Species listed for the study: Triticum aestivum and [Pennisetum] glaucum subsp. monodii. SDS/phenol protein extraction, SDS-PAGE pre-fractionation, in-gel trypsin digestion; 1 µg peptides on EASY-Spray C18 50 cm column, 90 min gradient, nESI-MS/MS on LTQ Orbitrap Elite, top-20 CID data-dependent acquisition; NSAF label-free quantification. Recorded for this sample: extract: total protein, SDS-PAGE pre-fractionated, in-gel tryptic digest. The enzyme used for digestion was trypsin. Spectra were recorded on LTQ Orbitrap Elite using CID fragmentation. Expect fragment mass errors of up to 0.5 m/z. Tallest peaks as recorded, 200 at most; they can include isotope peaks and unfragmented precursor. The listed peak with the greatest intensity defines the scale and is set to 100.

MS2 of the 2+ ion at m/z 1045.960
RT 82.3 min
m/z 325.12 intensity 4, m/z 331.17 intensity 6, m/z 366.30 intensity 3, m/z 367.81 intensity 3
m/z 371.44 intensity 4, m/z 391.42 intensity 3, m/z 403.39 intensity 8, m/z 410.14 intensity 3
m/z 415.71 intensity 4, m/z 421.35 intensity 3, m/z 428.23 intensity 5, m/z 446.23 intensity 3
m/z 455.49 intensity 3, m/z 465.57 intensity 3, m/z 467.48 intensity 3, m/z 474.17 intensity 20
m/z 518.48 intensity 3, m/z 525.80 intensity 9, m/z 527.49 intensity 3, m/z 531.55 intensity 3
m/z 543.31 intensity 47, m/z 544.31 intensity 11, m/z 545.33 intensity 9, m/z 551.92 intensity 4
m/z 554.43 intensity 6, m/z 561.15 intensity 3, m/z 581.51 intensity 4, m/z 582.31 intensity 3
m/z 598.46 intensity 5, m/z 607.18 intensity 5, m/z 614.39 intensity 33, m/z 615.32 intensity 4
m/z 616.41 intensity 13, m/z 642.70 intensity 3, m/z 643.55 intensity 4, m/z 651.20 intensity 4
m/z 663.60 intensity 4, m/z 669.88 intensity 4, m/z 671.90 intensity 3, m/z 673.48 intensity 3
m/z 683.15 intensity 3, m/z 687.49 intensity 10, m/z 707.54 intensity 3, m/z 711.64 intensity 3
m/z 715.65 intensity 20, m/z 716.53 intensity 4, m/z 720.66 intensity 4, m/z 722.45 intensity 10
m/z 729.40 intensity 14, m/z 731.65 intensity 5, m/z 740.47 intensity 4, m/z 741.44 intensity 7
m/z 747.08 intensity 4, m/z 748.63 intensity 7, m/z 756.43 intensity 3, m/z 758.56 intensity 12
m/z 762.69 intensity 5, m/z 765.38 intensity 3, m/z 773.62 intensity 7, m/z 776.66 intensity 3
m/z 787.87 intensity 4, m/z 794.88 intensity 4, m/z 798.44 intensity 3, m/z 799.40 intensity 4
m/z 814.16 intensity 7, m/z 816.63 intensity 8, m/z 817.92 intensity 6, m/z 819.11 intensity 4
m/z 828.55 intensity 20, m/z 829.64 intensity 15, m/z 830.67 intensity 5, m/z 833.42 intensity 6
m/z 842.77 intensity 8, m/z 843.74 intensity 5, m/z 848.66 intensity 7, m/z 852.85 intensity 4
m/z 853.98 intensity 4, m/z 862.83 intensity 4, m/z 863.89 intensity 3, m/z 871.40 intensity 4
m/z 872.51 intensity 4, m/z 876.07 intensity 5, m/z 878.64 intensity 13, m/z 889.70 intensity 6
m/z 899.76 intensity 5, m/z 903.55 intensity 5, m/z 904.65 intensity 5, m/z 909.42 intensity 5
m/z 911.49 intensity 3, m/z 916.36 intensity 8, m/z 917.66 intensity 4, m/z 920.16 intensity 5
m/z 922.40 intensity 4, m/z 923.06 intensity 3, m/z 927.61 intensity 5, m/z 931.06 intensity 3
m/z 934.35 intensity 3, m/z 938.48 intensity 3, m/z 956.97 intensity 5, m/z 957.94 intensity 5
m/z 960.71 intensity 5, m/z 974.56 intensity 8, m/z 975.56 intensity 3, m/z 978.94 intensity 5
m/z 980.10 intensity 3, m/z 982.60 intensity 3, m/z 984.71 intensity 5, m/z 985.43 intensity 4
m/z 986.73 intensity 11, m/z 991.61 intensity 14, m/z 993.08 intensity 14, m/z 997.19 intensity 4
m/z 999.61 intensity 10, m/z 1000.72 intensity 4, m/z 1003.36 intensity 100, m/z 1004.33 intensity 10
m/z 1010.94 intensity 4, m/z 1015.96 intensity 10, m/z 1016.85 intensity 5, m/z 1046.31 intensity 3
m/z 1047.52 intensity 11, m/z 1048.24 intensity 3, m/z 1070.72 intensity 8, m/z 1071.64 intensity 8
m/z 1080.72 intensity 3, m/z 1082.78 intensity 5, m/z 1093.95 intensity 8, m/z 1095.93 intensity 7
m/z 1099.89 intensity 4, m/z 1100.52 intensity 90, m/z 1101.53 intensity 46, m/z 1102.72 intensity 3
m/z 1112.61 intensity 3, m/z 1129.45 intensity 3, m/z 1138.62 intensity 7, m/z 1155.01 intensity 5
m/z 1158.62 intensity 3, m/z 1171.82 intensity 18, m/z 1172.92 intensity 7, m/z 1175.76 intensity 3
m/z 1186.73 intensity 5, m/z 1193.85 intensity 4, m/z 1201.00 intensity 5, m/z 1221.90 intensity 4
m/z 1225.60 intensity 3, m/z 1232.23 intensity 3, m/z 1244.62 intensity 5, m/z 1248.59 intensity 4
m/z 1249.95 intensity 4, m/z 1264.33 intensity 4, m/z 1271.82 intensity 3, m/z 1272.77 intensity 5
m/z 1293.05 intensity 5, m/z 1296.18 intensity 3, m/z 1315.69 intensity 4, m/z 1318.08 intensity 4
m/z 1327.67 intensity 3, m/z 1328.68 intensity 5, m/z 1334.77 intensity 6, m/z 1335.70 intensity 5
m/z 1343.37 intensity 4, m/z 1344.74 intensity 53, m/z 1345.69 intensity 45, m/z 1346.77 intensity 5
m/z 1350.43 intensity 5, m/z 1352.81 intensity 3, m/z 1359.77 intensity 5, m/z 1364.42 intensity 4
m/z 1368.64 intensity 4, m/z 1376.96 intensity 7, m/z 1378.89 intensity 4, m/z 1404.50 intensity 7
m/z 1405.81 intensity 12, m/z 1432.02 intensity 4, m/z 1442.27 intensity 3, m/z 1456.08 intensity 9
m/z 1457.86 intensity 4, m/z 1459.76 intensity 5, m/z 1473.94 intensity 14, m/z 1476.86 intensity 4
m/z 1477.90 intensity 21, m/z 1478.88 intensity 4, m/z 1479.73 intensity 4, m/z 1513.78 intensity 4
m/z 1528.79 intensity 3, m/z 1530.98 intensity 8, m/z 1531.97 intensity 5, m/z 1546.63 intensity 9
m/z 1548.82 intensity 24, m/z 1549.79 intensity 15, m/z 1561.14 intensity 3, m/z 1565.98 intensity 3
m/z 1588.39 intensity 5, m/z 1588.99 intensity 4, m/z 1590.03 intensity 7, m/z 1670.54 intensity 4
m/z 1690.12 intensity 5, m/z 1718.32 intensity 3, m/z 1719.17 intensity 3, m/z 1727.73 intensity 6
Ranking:
1) GGDSWDEPFPSSAAAAAAGGGGR | 99%
Formula: C88H127N27O33
Theoretical neutral mass: 2089.9090 Da
Explained intensity: 32%
Cleavages seen: 11 of 22
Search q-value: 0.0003
Observed mass: 2089.905 Da
Ion assignments:
- y5, 403.39
- y6, 474.17
- y8, 616.41
- y9, 687.49
- b7-H2O, 729.40
- y10, 758.56
- y12, 916.36
- b9, 991.61
- y13, 1003.36
- y13 iso1, 1004.33
- y14, 1100.52
- y14 iso1, 1101.53
- b12-H2O, 1244.62
- b13-H2O, 1315.69
- y16, 1344.74
- y16 iso1, 1345.69
- y17, 1473.94
- b16-H2O, 1528.79
- b16, 1546.63